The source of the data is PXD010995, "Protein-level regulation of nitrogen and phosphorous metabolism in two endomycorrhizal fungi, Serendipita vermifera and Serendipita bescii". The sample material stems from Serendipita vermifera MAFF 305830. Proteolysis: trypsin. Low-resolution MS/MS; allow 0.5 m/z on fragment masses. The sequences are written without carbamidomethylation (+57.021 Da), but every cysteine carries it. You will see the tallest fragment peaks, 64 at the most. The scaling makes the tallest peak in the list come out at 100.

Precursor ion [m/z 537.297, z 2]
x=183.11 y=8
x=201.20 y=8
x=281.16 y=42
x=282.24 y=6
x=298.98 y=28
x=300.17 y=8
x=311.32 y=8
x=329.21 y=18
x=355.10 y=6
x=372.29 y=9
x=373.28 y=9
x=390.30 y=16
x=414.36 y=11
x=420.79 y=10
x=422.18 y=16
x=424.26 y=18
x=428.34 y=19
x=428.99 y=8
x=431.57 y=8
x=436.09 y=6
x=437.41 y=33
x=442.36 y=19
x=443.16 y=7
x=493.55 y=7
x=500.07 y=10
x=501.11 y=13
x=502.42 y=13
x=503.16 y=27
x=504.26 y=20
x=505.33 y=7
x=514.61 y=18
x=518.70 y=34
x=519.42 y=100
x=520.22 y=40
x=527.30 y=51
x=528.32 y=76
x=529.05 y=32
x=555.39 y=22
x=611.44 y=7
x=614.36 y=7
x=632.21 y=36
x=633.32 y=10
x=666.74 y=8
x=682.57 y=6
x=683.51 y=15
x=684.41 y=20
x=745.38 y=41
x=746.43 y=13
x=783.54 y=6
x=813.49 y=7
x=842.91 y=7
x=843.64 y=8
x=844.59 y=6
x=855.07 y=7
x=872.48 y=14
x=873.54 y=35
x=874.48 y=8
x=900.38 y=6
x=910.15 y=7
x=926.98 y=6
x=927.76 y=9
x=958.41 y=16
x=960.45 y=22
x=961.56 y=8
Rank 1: ISQLLEENK
Confidence: 0.99
Could also be: none close
Matched intensity: 52%; Backbone bonds with an ion: 7 of 8; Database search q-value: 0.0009; Source protein: 5-methyltetrahydropteroyltriglutamate--homocysteine S-methyltransferase (M408DRAFT_67761, A0A0C3AYI7); Location: 377-385; Stretches of unproven order: N8-K9
Fragment annotation:
| m/z | ion |
|---|---|
| 183.11 | b_2-18 |
| 201.20 | b_2 |
| 311.32 | b_3-18 |
| 329.21 | b_3 |
| 372.29 | y_3-18 |
| 373.28 | y_6(2+) or y_3-17 |
| 390.30 | y_3 |
| 424.26 | b_4-18 |
| 437.41 | y_7(2+) |
| 442.36 | b_4 |
| 519.42 | y_4 |
| 520.22 | y_4 13C |
| 528.32 | precursor-18(2+) |
| 555.39 | b_5 |
| 614.36 | y_5-18 |
| 632.21 | y_5 |
| 633.32 | y_5 13C |
| 684.41 | b_6 |
| 745.38 | y_6 |
| 746.43 | y_6 13C |
| 813.49 | b_7 |
| 873.54 | y_7 |
| 874.48 | y_7 13C |
| 960.45 | y_8 |
| 961.56 | y_8 13C |